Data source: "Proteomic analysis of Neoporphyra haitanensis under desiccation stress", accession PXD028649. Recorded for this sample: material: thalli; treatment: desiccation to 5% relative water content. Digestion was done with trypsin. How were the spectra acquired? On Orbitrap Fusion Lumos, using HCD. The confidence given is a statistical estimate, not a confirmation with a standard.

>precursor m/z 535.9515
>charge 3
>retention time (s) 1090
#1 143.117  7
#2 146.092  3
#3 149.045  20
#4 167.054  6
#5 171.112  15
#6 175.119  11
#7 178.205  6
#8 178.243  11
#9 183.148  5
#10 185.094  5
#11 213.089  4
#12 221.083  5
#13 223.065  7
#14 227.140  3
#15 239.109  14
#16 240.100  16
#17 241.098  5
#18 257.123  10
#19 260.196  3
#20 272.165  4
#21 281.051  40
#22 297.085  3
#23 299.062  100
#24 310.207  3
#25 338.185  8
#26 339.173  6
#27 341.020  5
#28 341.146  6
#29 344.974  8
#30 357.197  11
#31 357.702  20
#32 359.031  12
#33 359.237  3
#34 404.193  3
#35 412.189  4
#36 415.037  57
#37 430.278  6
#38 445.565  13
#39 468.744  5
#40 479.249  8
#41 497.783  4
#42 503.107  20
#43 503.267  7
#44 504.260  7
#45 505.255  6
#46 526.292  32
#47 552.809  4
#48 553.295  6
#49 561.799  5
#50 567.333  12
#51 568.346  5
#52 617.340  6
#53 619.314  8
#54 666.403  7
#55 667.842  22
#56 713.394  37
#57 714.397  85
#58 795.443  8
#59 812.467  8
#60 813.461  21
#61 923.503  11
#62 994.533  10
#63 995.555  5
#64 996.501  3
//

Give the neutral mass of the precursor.
It comes to 1604.833 Da, via (m/z − 1.00728) × 3.

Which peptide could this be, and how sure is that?
#1 VATPDQAQEVHAALR: 99%

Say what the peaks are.
143.117,a2
171.112,b2
175.119,y1
359.237,y3
430.278,y4
445.565,y12+++
479.249,y13+++
553.295,y10-NH3++
561.799,y10++
567.333,y5
619.314,y11++
666.403,y6
667.842,y12++
795.443,y7
923.503,y8
994.533,y9